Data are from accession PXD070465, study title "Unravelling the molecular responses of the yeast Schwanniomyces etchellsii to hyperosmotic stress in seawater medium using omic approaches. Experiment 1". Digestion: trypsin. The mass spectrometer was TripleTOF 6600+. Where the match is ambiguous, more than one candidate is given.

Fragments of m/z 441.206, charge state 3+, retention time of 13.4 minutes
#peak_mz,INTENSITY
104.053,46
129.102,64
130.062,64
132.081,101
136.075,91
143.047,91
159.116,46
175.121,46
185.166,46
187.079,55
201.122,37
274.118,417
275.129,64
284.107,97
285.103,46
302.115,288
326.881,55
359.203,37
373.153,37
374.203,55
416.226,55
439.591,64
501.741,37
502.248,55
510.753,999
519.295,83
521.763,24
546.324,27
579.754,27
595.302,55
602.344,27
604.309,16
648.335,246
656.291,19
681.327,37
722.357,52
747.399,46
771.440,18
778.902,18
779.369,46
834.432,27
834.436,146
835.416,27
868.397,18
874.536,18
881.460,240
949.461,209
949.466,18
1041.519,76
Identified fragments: 510.753 y9^2+, 274.118 a2, 302.115 b2, 648.335 y5, 949.461 y8, 284.107 b2-H2O, 519.295 y4, 374.203 y6^2+, 175.121 y1, 747.399 y6, 373.153 b3, 501.741 y9-H2O^2+, 834.432 y7
Peptide: DWADSVEDTKR
Confidence: very high
PTMs: none
Formula: C55H84N16O22
Theoretical neutral mass: 1320.5946 Da
Backbone bonds with an ion: 7 of 10
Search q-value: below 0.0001
Stretches of unproven order: D1-W2, D8-K10